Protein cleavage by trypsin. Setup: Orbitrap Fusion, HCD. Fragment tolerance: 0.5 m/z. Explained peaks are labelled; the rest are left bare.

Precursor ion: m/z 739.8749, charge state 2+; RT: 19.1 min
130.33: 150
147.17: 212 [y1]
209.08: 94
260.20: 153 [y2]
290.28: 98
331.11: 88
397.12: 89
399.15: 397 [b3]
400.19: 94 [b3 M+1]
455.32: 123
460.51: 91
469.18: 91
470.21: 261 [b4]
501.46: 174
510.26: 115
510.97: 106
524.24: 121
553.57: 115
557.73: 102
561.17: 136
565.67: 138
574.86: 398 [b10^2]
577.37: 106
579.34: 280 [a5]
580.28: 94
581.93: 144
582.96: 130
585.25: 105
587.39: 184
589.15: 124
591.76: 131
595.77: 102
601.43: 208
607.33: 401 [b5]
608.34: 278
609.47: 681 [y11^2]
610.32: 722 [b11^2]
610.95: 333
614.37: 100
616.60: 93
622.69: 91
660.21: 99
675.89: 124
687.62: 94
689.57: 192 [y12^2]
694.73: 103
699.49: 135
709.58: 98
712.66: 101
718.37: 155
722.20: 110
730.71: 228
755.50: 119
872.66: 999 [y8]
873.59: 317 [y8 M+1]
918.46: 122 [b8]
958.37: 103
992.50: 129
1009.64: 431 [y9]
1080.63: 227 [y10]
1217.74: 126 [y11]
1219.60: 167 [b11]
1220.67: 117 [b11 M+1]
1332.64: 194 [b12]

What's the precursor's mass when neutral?
M = (m/z − 1.00728) × 2 = 1477.735 Da.

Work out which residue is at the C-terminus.
Lysine, i.e. K.

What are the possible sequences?
TC(cam)HAHPTLTEAIK
Confidence: very high, 99%

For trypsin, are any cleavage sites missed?
The peptide contains none.

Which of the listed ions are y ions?
y1, y2, y8, y9, y10, y11 and y12.